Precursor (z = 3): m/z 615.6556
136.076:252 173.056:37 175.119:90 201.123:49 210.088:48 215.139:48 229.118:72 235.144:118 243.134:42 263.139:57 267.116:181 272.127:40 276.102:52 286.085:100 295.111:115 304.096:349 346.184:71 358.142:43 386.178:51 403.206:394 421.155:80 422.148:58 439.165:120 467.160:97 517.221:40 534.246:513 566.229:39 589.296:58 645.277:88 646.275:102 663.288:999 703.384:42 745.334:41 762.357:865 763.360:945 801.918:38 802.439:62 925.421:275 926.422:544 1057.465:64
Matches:
- LEAFVDTSGSRPVNPAGK (confidence 60%)
Measured neutral mass: 1843.945 Da
Peaks accounted for: 215.139 a2; 243.134 b2; 801.918 y16^2
Probably co-isolated: GDMYVEMGGNR (2+), giving 173.056 b2; 175.119 y1; 304.096 b3; 346.184 y3; 403.206 y4; 467.160 b4; 534.246 y5; 566.229 b5; 663.288 y6; 762.357 y7; 925.421 y8

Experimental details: The sample was sourced from Moorella thermoacetica ATCC 39073. Sample details: strain: ATCC 39073. The peptides come from proteins digested with trypsin. Spectra were recorded on Orbitrap Fusion Lumos using HCD fragmentation.